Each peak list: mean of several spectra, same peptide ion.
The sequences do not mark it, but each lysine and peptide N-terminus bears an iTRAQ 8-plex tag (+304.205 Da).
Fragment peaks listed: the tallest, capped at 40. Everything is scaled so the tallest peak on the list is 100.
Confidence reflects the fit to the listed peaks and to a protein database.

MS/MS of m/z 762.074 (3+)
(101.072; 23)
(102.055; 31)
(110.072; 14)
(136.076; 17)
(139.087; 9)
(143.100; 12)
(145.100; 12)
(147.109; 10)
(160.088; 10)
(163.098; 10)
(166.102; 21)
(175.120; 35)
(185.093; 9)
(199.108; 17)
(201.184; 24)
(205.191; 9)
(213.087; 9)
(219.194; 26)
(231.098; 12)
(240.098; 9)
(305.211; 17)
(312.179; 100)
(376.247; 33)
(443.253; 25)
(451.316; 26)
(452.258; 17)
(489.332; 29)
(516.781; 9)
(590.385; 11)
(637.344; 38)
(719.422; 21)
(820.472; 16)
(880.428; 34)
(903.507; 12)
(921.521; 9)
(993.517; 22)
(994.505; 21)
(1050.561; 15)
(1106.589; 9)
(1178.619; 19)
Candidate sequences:
  AITETTEQLINEPLDHR 99%
Modified residues: only the fixed ones
Elemental formula: C91[13C]7H162N27[15N]O34
Monoisotopic mass: 2283.2013 Da
Bond coverage: 13 of 16
Species: Escherichia coli
Order not shown by the fragments: N11-E12, P13-D15
Fragment matches: immonium Q (101.072), immonium E (102.055), immonium H (110.072), y1 (175.120), int(TE-H2O) (213.087), int(TE) (231.098), cleaved tag (305.211), y2 (312.179), b1 (376.247), b2 (489.332), b3 (590.385), y5 (637.344), b4 (719.422), b5 (820.472), y7 (880.428), b6-H2O (903.507), b6 (921.521), y8 (993.517), y8+i (994.505), b7 (1050.561), y9 (1106.589), b8 (1178.619)

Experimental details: The sample was prepared from Escherichia coli. Note that fragmentation was by HCD.